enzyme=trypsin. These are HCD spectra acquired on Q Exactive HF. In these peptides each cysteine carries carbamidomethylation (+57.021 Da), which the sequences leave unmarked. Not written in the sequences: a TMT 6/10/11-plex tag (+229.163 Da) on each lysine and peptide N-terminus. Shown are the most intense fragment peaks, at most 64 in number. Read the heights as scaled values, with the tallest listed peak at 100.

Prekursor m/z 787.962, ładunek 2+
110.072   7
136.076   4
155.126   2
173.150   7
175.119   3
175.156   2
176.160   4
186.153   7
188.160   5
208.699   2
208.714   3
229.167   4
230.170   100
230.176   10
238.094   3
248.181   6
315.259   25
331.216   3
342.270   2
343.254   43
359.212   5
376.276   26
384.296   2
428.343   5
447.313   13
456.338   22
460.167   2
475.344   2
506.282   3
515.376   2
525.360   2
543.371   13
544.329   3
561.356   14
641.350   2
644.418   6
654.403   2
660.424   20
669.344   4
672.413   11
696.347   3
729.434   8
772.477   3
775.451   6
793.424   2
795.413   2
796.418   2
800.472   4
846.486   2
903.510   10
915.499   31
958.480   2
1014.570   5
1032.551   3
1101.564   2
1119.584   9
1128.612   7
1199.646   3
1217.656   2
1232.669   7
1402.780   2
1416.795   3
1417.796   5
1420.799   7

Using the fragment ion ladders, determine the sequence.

At charge 2+, a precursor m/z of 787.962 gives a neutral mass of 1573.909 Da.

Reading from the C-terminal end, the y series starts at water plus a proton (19.018):
y1 376.276: +357.258 = K(+229.16)
y2 447.313: +71.037 = A
y3 561.356: +114.043 = N
y4 660.424: +99.068 = V
y5 775.451: +115.027 = D
y6 846.486: +71.035 = A
y7 903.510: +57.024 = G
y8 1032.551: +129.041 = E
y9 1119.584: +87.033 = S
y10 1232.669: +113.085 = L/I
The whole peptide (MH+) lies 342.25 above the last y ion, matching L/I with the terminal +229.16

Start at 1.007 (a proton) and follow the b series from the N-terminus:
b1 343.254: +342.247 = L/I with the terminal +229.16
b2 456.338: +113.084 = L/I
b3 543.371: +87.033 = S
b4 672.413: +129.042 = E
b5 729.434: +57.021 = G
b6 800.472: +71.038 = A
b7 915.499: +115.027 = D
b8 1014.570: +99.071 = V
b9 1128.612: +114.042 = N
b10 1199.646: +71.034 = A
Last b ion to MH+ minus water: 357.26 = K(+229.16)

The matching peptide is LLSEGADVNAK; 1573.908 Da is its calculated mass. The steps do not tell L from I, so the letters chosen there are not shown by the ladders.

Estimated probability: 0.99
Identified fragments:
ion	m/z
cleaved tag	230.170
a1	315.259
b1	343.254
y1	376.276
a2	428.343
y2	447.313
b2	456.338
a3	515.376
b3-H2O	525.360
b3	543.371
y3-NH3	544.329
y3	561.356
a4	644.418
b4-H2O	654.403
y4	660.424
b4	672.413
b5	729.434
a6	772.477
y5	775.451
b6	800.472
y6	846.486
y7	903.510
b7	915.499
b8	1014.570
y8	1032.551
y9-H2O	1101.564
y9	1119.584
b9	1128.612
b10	1199.646
y10	1232.669